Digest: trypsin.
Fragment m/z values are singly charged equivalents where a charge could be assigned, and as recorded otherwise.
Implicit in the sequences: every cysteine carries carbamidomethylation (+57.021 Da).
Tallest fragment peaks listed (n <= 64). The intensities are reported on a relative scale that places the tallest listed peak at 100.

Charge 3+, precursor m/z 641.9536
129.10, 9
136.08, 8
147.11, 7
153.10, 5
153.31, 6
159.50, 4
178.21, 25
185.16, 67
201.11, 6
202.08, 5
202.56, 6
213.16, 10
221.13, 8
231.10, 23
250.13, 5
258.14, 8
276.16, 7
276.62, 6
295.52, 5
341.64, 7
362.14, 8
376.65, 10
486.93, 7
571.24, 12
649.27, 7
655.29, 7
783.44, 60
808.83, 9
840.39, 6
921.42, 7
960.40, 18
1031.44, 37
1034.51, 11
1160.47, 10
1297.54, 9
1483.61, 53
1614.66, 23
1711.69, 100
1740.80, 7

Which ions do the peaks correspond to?
129.10 y1-H2O+ | 136.08 imm Y | 147.11 y1+ | 185.16 a2+ | 213.16 b2+ | 258.14 y2-H2O+ | 276.16 y2+ | 571.24 y15+++ | 649.27 y11++ | 655.29 y5+ | 960.40 y8+ | 1031.44 y9+ | 1160.47 y10+ | 1297.54 y11+ | 1483.61 y13+ | 1614.66 y14+ | 1711.69 y15+

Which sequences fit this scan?
1) LVPMN(+0.98)AHEASSMYSEEK (prob. 95%)